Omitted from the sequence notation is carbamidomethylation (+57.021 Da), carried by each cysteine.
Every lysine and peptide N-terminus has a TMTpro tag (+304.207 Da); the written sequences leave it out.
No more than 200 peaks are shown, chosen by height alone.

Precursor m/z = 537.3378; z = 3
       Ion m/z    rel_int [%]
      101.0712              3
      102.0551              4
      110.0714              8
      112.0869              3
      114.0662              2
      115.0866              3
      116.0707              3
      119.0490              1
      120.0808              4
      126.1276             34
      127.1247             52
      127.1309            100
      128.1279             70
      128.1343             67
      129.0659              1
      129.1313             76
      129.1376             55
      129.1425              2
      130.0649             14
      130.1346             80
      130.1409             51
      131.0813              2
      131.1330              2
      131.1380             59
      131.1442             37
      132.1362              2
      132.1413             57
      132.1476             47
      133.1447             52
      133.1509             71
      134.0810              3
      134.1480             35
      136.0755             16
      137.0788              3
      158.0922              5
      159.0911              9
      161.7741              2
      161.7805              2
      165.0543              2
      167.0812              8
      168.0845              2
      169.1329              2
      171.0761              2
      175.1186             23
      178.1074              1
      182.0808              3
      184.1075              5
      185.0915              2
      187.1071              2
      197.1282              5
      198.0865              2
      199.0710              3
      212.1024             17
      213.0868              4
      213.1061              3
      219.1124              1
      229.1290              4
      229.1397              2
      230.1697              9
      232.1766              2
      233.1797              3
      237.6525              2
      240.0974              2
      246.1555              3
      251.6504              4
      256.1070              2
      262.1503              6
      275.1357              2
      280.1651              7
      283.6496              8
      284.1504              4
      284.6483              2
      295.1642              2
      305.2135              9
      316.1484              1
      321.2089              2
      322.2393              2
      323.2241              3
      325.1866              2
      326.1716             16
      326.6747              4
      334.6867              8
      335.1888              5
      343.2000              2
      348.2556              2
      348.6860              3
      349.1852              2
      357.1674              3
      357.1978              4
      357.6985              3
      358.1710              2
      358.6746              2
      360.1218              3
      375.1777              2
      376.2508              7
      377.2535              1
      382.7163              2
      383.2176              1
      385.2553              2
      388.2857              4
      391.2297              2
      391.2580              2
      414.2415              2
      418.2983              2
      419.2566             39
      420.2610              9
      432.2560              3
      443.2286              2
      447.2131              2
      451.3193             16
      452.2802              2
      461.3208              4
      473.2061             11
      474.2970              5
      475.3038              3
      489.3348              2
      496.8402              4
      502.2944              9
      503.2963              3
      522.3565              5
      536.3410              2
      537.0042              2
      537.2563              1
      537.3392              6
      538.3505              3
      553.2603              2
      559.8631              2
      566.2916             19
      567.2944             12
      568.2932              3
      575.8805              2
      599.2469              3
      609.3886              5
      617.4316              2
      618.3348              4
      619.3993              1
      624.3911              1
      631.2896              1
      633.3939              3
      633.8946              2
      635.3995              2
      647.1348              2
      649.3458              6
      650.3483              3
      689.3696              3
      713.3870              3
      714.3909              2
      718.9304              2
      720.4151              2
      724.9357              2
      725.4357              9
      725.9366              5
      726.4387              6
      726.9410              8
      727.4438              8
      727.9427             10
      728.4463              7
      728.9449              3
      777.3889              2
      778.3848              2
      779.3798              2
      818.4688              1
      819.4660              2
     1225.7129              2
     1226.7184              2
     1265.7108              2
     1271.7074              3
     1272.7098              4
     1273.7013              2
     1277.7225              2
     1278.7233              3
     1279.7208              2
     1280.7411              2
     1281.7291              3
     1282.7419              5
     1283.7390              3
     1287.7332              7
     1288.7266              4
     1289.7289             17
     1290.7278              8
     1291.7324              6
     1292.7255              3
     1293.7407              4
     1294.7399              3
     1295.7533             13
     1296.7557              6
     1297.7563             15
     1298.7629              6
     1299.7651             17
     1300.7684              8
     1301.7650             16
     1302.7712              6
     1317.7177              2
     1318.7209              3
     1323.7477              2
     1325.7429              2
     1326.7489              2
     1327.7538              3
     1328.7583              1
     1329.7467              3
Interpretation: ALKAWSVAR
P(correct): 90%
Theoretical neutral mass: 1608.9961 Da; Share of listed intensity explained: 59%; Bonds covered: 8 of 8; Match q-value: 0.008; From protein: Albumin (ALB, P02769); Location: 233-241; Taxon: Bos taurus; Order not shown by the fragments: none
Identified fragments: 112.0869 = Imm-R-NH3; 126.1276 = reporter; 127.1247 = reporter; 127.1309 = reporter; 128.1279 = reporter; 128.1343 = reporter; 129.1313 = reporter; 129.1376 = reporter; 129.1425 = reporter; 130.1346 = reporter; 130.1409 = reporter; 131.1330 = reporter; 131.1380 = reporter; 131.1442 = reporter; 132.1362 = reporter; 132.1413 = reporter; 132.1476 = reporter; 133.1447 = reporter; 133.1509 = reporter; 134.1480 = reporter; 158.0922 = y1-NH3; 159.0911 = Imm-W; 175.1186 = y1; 229.1290 = y2-NH3; 246.1555 = y2; 305.2135 = intact tag; 348.2556 = a1; 376.2508 = b1; 377.2535 = b1 iso1; 414.2415 = y4-H2O; 432.2560 = y4; 461.3208 = b3(2+); 489.3348 = b2; 496.8402 = b4(2+); 537.3392 = p(3+); 618.3348 = y5; 624.3911 = b6-H2O(2+); 633.3939 = b6(2+); 633.8946 = b6(2+) iso1; 689.3696 = y6

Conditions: Species sampled: Homo sapiens. Conditions of this sample: strain: PC3; fraction: 5. Enzymatic digestion was performed using trypsin. Spectra were recorded on Q Exactive using HCD fragmentation.